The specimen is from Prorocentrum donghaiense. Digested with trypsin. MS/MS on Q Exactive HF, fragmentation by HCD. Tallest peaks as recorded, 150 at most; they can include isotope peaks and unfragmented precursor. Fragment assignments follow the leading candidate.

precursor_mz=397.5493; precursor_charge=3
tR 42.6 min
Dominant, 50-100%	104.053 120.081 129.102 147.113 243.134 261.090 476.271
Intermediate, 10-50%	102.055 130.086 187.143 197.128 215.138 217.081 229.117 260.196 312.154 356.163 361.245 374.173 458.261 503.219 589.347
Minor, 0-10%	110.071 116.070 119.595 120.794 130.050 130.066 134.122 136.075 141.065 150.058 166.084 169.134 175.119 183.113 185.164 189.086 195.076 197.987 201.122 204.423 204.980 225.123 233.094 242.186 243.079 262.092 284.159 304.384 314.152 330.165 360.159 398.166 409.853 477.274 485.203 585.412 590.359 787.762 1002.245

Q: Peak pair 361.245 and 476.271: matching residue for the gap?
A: Between the peaks lies a gap of 115.026, matching aspartate (D), for which the residue mass is 115.027.

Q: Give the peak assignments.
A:
102.06 a1
104.05 immonium M
129.10 y1-18
130.09 y1-17
147.11 y1
189.09 int(DT-28)
201.12 int(EV-28)
215.14 a2
217.08 int(DT)
225.12 b2-18
229.12 int(EV)
233.09 int(ME-28)
242.19 y2-18
243.08 int(ME-18)
243.13 b2
260.20 y2
261.09 int(ME)
262.09 int(ME) iso1
312.15 int(IDT-18)
330.17 int(IDT)
356.16 b3-18
360.16 int(MEV)
361.25 y3
374.17 b3
458.26 y4-18
476.27 y4
477.27 y4 iso1
485.20 b4-18
503.22 b4

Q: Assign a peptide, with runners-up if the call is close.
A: ELMEVIDTLK (confidence 0.99)

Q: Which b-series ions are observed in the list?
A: b2, b3 and b4.

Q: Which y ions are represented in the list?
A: y1, y2, y3 and y4.

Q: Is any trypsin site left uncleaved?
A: No site was missed.